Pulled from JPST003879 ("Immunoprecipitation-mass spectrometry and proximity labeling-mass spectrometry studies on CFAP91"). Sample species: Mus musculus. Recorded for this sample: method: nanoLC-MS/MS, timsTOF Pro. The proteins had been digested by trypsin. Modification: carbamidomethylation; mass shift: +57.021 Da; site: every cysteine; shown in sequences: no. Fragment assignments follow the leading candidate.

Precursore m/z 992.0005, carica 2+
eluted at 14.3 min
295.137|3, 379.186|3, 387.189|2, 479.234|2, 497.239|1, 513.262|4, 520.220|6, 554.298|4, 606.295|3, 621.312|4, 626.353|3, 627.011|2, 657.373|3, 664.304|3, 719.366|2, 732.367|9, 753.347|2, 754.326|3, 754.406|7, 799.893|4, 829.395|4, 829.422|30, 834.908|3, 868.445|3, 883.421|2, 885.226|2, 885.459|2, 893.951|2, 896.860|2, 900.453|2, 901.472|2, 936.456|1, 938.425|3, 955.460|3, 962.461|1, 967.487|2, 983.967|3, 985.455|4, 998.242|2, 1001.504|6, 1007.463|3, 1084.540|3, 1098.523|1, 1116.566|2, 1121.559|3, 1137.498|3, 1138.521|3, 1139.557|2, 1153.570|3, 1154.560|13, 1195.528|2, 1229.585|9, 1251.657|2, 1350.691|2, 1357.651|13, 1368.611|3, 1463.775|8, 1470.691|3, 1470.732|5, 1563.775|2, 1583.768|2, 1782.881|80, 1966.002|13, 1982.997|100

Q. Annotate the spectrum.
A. {"y4+": 520.220, "y6+": 732.367, "y7+": 829.422, "y8+": 900.453, "y9+": 1001.504, "y11+": 1229.585, "y12+": 1357.651, "y13+": 1470.732, "y14++": 799.893, "y16+": 1782.881, "b5+": 513.262, "b6+": 626.353, "b7+": 754.406, "b8+": 868.445, "b11+": 1154.560, "b13+": 1350.691, "b14+": 1463.775, "y3-H2O+": 387.189, "y10-NH3+": 1098.523, "y11-H2O++": 606.295, "y15-NH3++": 834.908, "y16-NH3++": 883.421, "parent+": 1982.997}

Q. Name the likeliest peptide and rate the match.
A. SLPSQLQNNTAPVIDEEK
Confidence: very high

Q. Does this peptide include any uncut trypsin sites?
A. No.